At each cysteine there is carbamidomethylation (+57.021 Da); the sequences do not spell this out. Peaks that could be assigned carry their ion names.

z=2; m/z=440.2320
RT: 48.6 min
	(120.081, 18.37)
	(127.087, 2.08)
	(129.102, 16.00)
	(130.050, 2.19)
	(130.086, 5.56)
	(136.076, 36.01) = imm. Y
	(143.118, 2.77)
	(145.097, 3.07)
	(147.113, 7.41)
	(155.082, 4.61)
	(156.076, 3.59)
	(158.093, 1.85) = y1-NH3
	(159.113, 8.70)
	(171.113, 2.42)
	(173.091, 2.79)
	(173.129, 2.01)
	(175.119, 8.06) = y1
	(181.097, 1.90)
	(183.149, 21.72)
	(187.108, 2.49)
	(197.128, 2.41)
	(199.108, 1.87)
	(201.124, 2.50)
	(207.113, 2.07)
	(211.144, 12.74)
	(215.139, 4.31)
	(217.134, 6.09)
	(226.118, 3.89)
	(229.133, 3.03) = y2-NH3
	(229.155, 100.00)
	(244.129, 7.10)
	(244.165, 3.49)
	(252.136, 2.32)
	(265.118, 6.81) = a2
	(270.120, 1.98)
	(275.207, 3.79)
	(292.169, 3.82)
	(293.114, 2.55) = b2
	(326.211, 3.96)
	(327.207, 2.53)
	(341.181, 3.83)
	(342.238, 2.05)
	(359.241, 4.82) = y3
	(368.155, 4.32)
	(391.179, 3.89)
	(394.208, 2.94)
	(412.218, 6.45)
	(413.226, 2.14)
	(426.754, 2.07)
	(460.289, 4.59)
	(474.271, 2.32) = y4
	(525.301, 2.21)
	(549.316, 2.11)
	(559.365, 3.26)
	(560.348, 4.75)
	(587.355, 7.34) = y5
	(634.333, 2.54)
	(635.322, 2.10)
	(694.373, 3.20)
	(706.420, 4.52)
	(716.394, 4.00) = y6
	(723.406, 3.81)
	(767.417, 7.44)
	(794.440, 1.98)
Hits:
#1 YELDIAR [confident, 99%]
Modifications: none
Molecular formula: C39H62N10O13
Intensity explained: 18%
Backbone bonds with an ion: 5 of 6
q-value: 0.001
Measured neutral mass: 878.449 Da

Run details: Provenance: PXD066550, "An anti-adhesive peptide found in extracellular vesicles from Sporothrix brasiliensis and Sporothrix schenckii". Derived from Sporothrix sp. Proteins were subjected to digestion with trypsin. Instrument: Orbitrap Exploris 480 (fragmentation by HCD).